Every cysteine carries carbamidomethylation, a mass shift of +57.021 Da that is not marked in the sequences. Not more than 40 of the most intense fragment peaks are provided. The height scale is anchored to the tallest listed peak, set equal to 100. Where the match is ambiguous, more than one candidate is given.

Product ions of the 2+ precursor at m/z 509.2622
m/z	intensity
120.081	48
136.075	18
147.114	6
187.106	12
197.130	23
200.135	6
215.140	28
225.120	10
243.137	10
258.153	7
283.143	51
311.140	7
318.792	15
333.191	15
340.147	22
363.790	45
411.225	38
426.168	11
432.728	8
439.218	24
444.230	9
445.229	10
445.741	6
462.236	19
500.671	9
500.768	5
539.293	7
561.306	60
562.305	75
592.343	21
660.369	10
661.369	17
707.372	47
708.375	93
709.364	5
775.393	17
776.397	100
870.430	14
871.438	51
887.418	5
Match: EIDVVEWK, probable
Modifications: none; Elemental formula: C47H72N10O15; Calculated mass: 1016.5179 Da; Precursor error: -7.9 ppm; Matched intensity: 23%; Bonds covered: 6 of 7; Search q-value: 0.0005
Ion assignments:
120.081	48	?
136.075	18	?
147.114	6	y(1)
187.106	12	?
197.130	23	?
200.135	6	?
215.140	28	a(2)
225.120	10	b(2)-H2O
243.137	10	b(2)
258.153	7	?
283.143	51	?
311.140	7	?
318.792	15	?
333.191	15	y(2)
340.147	22	b(3)-H2O
363.790	45	?
411.225	38	?
426.168	11	?
432.728	8	?
439.218	24	b(4)-H2O
444.230	9	y(3)-H2O
445.229	10	?
445.741	6	?
462.236	19	y(3)
500.671	9	?
500.768	5	?
539.293	7	?
561.306	60	y(4)
562.305	75	?
592.343	21	?
660.369	10	y(5)
661.369	17	?
707.372	47	?
708.375	93	?
709.364	5	?
775.393	17	y(6)
776.397	100	?
870.430	14	?
871.438	51	?
887.418	5	?

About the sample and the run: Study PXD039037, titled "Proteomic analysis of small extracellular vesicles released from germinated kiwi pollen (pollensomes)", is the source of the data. Sample: Actinidia chinensis. The sample: material: extracellular vesicles from pollen; treatment: germinated pollen; medium: germination medium (10% sucrose, boric acid, calcium nitrate). Enzyme: trypsin. The measurements were made on TripleTOF 6600.